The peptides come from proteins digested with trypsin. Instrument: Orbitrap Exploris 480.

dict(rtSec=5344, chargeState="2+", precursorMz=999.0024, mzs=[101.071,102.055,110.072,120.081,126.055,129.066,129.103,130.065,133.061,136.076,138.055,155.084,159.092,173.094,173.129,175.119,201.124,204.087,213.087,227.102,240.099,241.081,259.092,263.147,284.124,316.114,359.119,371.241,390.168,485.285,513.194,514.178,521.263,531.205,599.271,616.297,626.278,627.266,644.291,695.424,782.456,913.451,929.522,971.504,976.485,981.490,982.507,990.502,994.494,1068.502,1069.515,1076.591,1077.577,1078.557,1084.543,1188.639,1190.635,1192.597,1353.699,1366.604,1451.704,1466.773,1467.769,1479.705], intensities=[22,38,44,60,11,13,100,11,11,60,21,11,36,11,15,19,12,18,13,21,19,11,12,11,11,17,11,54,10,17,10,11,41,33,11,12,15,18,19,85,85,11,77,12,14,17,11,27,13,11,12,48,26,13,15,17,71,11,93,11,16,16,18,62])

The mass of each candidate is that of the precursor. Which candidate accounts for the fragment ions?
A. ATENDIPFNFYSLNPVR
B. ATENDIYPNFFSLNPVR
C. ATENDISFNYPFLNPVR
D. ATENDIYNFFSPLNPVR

D; ATENDIYNFFSPLNPVR. Count the b and y ions that match: 8 for A, 9 for B, 8 for C and 13 for D.

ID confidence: very high, 99%
Peak labels:
102.055: Imm-E
120.081: Imm-F
136.076: Imm-Y
155.084: b2-H2O
173.094: b2
175.119: y1
284.124: b3-H2O
359.119: END internal
371.241: y3
485.285: y4
513.194: b5-H2O
514.178: b5-NH3
531.205: b5
616.297: a6
626.278: b6-H2O
627.266: b6-NH3
644.291: b6
695.424: y6
782.456: y7
929.522: y8
1076.591: y9
1190.635: y10
1353.699: y11
1466.773: y12
1467.769: y12 M+1